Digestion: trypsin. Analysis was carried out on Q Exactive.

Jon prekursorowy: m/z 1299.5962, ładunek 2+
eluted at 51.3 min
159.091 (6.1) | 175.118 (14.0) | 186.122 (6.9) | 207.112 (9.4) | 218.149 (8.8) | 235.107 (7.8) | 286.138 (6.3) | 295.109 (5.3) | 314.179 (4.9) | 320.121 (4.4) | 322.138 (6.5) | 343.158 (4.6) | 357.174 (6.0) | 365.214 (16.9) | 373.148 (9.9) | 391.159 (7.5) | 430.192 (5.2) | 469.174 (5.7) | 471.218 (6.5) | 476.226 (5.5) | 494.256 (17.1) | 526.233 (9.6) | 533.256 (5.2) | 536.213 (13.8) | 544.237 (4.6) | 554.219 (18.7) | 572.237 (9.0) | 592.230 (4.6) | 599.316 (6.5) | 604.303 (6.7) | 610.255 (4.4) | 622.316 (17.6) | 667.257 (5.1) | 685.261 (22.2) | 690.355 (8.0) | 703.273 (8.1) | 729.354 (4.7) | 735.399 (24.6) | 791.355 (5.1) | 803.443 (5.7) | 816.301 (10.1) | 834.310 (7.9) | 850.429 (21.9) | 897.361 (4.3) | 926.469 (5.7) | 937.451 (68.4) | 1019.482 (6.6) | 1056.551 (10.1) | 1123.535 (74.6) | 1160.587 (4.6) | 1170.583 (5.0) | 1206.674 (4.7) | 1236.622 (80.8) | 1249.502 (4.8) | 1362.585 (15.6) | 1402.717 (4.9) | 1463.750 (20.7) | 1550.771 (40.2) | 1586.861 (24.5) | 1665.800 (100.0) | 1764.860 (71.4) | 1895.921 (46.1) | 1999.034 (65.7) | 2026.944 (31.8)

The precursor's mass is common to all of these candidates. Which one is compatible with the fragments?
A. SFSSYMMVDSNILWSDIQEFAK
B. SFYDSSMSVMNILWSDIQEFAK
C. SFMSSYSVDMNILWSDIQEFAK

The answer is A.

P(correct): 0.99
Interpreted peaks: y(2) (218.15), y(3) (365.21), y(4) (494.26), y(5) (622.32), y(6) (735.40), y(7) (850.43), y(8) (937.45), y(9) (1123.54), y(10) (1236.62), y(12) (1463.75), y(13) (1550.77), y(14) (1665.80), y(15) (1764.86), y(16) (1895.92), y(17) (2026.94), b(2) (235.11), b(3) (322.14), b(5) (572.24), b(6) (703.27), b(7) (834.31), b(11) (1249.50), b(12) (1362.59), y(5)-18 (604.30), b(4)-18 (391.16), b(5)-18 (554.22), b(6)-18 (685.26), b(7)-18 (816.30), a(2) (207.11), a(5) (544.24), YM internal (295.11), DIQ internal (357.17), DSNI internal (430.19), SSYM internal (469.17), W immonium (159.09)